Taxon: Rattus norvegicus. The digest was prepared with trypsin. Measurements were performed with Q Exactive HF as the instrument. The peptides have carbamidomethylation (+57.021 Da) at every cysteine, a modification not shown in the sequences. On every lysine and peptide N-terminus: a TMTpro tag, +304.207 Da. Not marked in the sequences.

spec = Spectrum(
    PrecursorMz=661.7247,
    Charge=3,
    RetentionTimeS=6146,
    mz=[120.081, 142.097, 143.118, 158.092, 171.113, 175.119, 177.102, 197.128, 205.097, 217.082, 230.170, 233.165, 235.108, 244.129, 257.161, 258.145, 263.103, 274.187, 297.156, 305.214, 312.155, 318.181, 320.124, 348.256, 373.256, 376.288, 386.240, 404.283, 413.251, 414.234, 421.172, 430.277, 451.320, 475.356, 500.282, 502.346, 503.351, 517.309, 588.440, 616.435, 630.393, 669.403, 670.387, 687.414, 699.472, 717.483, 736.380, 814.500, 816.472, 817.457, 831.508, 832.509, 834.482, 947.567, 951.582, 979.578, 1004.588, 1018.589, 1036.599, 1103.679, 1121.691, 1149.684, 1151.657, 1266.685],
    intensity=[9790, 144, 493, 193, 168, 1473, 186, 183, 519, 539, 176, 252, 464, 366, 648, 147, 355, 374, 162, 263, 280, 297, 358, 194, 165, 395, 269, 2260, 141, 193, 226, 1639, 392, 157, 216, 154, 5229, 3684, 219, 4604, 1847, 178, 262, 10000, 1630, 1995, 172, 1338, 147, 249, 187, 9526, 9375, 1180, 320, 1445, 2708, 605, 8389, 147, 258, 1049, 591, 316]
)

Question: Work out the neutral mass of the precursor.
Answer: The expression (m/z − 1.00728) × 3 evaluates to 1982.152 Da.

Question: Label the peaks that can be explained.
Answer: y7 (687.414), imm. F (120.081), b5 (832.509), y8 (834.482), b7 (1036.599), b2 (503.351), b3 (616.435), y5 (517.309), y10 (1004.588), b1 (404.283), b4 (717.483), y6 (630.393), y4 (430.277), b4-H2O (699.472), y1 (175.119), b6 (979.578), b5-H2O (814.500), y9 (947.567), b8 (1149.684), y2-NH3 (257.161), b7-H2O (1018.589), y11 (1151.657), internal TD (217.082), internal FG (205.097), internal GL-CO (143.118), internal DF-CO (235.108), a1 (376.288), y2 (274.187), internal SGV (244.129), internal DFG (320.124), internal DF (263.103), a6 (951.582), y12 (1266.685), internal FGL (318.181), cleaved tag (305.214), y7-NH3 (670.387), a8 (1121.691), y8-NH3 (817.457), internal TDFG (421.172), a3 (588.440), y5-NH3 (500.282), y1-NH3 (158.092), internal FG-CO (177.102), y7-H2O (669.403), internal GL (171.113), y3 (373.256), a2 (475.356), internal GIS (258.145), y8-H2O (816.472), y4-NH3 (413.251)

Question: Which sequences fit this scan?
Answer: VVITDFGLFGISGVVR (almost certain)